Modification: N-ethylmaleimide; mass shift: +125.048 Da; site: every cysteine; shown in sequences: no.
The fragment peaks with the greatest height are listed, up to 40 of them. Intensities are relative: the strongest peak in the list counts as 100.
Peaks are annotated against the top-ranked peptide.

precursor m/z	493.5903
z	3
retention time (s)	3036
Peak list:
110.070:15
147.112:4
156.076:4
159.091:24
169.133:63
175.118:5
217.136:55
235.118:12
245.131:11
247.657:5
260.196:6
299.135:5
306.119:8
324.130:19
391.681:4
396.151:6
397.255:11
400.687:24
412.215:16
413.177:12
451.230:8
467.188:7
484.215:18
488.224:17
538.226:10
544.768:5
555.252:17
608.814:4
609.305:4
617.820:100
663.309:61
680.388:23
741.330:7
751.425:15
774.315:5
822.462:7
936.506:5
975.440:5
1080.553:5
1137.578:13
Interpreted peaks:
ion	m/z
y1	147.11
y2	260.20
y3	397.26
y4^2+	247.66
y5	680.39
y6	751.43
y7	822.46
y8	936.51
y10	1080.55
y11	1137.58
y12^2+	617.82
y12^3+	412.22
b2	245.13
y12-H2O^2+	608.81
y12-NH3^2+	609.31
a2	217.14
internal PH	235.12
internal PGGS	299.14
internal PGGSN	413.18
internal PGGSNA	484.22
Imm-H	110.07
Imm-W	159.09
Proposed peptide: LMPGGSNAAWPHIK
P(correct): 99%
Modified residues: none | Formula: C67H103N19O17S | Calculated monoisotopic mass: 1477.7500 Da | Matched intensity: 57% | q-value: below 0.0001

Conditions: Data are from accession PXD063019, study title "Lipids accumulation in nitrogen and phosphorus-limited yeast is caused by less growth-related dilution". Species listed for the study: Yarrowia lipolytica and Rhodotorula toruloides. Recorded for this sample: strain: IFO0880; material: cells; method: label-free data-dependent acquisition, Orbitrap Fusion Lumos. Digestion enzyme: trypsin. For these spectra the fragmentation method was HCD.